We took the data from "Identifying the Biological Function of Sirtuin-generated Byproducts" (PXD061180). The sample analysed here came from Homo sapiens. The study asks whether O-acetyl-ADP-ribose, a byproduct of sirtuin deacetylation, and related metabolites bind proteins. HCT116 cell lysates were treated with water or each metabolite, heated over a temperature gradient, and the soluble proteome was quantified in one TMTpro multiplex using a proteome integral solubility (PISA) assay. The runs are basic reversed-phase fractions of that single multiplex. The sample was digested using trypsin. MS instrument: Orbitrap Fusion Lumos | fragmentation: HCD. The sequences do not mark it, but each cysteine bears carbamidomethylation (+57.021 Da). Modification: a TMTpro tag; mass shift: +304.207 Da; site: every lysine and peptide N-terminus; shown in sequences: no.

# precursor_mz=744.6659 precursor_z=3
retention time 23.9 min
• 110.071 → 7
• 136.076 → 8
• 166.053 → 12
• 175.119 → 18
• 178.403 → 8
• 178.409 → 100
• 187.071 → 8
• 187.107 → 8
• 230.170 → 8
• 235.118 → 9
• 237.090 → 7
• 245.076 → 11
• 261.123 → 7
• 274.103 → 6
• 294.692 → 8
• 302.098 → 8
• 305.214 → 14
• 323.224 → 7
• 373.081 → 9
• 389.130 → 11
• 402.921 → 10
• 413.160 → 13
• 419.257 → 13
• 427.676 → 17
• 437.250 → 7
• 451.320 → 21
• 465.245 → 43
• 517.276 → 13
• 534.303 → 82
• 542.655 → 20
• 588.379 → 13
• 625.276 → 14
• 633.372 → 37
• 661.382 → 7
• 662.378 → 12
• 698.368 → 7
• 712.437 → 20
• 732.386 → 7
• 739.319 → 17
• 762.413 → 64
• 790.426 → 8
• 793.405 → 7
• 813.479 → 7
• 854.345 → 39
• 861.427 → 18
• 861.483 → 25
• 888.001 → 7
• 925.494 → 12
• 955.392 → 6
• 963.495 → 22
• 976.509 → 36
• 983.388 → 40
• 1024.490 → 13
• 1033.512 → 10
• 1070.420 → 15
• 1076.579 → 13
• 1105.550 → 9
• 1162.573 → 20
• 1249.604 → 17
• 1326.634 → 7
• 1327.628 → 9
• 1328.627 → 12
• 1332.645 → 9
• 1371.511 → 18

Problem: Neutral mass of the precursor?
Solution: M = (m/z − 1.00728) × 3 = 2230.976 Da.

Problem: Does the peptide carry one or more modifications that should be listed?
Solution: No modifications to list.

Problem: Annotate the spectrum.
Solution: 175.119 -> y1 +R | 437.250 -> y3 +YV | 534.303 -> y4 +P | 633.372 -> y5 +V | 762.413 -> y6 +E | 861.483 -> y7 +V | 976.509 -> y8 +D | 1105.550 -> y9 +E | 1162.573 -> y10 +G | 1249.604 -> y11 +S | 465.245 -> b1 +C | 625.276 -> b2 +C | 739.319 -> b3 +N | 854.345 -> b4 +D | 983.388 -> b5 +E | 1070.420 -> b6 +S | 1371.511 -> b9 +GED | 517.276 -> y4-NH3 | 955.392 -> a5 | 187.071 -> int(GE) | 245.076 -> int(DE) | 261.123 -> int(PY) | 274.103 -> int(ESG) | 302.098 -> int(GED) | 389.130 -> int(DESG) | 136.076 -> imm Y | 305.214 -> whole tag

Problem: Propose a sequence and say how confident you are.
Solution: {"CCNDESGEDVEVPYVR": "confident, 99%"}

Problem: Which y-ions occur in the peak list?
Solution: y1, y3, y4, y5, y6, y7, y8, y9, y10 and y11.

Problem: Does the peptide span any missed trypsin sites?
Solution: None.

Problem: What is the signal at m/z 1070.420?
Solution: Ion b6 is the peak at m/z 1070.420: the first 6 residues (CCNDES), charge 1+.